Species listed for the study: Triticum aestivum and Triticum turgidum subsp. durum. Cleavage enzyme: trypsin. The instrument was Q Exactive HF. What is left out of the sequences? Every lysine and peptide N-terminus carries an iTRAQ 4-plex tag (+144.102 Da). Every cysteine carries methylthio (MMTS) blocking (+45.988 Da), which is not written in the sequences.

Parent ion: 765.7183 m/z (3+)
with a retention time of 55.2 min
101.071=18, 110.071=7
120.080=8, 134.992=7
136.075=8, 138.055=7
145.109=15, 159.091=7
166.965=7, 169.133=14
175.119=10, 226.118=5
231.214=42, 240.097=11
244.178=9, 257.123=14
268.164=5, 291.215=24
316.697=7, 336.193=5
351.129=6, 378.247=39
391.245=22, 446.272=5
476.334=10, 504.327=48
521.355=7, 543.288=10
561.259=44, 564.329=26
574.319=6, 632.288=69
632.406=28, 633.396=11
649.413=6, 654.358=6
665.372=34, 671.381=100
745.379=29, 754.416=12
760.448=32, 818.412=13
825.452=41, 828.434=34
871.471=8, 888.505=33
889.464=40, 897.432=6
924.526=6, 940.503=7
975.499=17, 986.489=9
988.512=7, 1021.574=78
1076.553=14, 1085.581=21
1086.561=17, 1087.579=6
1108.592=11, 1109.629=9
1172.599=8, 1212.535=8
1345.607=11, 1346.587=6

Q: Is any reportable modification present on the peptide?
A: No modification to report.

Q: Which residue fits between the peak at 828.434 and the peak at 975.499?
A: Gap: 147.065 | Match: phenylalanine (F) | Residue mass: 147.068

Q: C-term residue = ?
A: K, that is, lysine.

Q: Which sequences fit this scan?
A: ETADAITSANTTFYTWSK
Est. probability: 99%
Other contenders: none

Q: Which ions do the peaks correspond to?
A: 120.08 immonium F, 136.08 immonium Y, 145.11 tag ion, 159.09 immonium W, 291.22 y1, 378.25 y2, 561.26 b4, 564.33 y3, 665.37 y4, 745.38 b6, 828.43 y5, 975.50 y6, 986.49 b9-H2O, 1076.55 y7

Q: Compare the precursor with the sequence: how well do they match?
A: The calculated value is m/z 765.7176, and the resulting error is +0.9 ppm.

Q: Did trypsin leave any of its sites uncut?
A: No missed sites.

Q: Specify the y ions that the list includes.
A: y1, y2, y3, y4, y5, y6 and y7.

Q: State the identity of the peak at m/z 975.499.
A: The ion y6 gives the peak at m/z 975.499; it corresponds to the last 6 residues (FYTWSK), charge 1+.